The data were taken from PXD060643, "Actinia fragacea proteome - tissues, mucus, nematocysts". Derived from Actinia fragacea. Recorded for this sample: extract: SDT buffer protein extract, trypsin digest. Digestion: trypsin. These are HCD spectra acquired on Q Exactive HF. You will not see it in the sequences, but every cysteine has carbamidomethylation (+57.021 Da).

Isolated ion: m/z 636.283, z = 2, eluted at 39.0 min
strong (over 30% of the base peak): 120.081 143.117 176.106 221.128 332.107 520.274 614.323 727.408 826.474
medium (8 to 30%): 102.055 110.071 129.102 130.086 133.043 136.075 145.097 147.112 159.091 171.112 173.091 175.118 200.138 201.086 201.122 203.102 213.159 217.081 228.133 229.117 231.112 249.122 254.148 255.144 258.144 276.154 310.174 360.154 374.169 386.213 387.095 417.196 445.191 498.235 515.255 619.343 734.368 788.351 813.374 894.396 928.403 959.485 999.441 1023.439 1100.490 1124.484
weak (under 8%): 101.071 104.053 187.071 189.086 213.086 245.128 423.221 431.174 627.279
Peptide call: FTECDVPFEK (0.99)
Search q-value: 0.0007; From protein: Ribose-phosphate pyrophosphokinase 4-like (LOC116308110, A0A6P8J9A0); Position in protein: 297-306; Order not fixed by the main ion series: none
Interpreted peaks:
147.112,y(1) +K
276.154,y(2) +E
423.221,y(3) +F
520.274,y(4) +P
619.343,y(5) +V
310.174,y(5)++
734.368,y(6) +D
894.396,y(7) +C
1023.439,y(8) +E
1124.484,y(9) +T
249.122,b(2) +FT
129.102,y(1)-H2O
130.086,y(1)-NH3
258.144,y(2)-H2O
231.112,b(2)-H2O
360.154,b(3)-H2O
221.128,a(2)
627.279,parent-H2O++
374.169,PFE internal
102.055,imm(E)
120.081,imm(F)
133.043,imm(C(cam))